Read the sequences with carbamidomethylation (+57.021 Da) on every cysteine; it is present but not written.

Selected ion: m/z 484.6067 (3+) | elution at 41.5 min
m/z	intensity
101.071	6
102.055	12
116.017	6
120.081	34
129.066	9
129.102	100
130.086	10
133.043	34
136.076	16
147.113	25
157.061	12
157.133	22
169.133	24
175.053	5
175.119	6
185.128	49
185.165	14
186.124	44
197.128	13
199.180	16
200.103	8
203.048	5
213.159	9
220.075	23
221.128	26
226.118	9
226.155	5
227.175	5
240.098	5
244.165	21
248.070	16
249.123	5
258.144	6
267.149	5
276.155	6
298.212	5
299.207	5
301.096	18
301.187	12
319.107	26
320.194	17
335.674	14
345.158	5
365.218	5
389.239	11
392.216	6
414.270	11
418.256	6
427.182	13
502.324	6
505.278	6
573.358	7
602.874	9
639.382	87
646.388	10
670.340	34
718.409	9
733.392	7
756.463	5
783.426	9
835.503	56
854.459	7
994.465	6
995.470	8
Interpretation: CSALGKPVPQLGPK (0.99)
Chemical formula: C64H110N18O18S
Theoretical neutral mass: 1450.7966 Da
Mass error: +1.1 ppm
Matched intensity: 48%
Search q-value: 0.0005
From protein: Transgelin (PLOB_00000053, A0ABN8MNQ7)
Residues: 131-144
Protein's organism: Porites lobata
Peptide ends: one end was not made by the enzyme
Residues whose order the peaks leave open: L4-K6, P7-V8, P9-Q10
Explained peaks:
101.071: imm Q
129.102: y1-H2O
130.086: y1-NH3
133.043: a1
147.113: y1
220.075: a2
226.155: y2-H2O
244.165: y2
248.070: b2
299.207: int(LGK)
301.096: b3-H2O
301.187: y3
319.107: b3
320.194: y6^2
414.270: y4
418.256: y8^2
602.874: y12^2
639.382: y6
646.388: y13^2
835.503: y8

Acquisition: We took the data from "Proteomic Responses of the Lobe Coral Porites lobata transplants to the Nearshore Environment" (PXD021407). Sample from Porites lobata. The sample: material: coral fragment; extract: host S9 post-mitochondrial protein fraction, tryptic digest. The protease here was trypsin. Fragmentation: HCD; instrument: Q Exactive.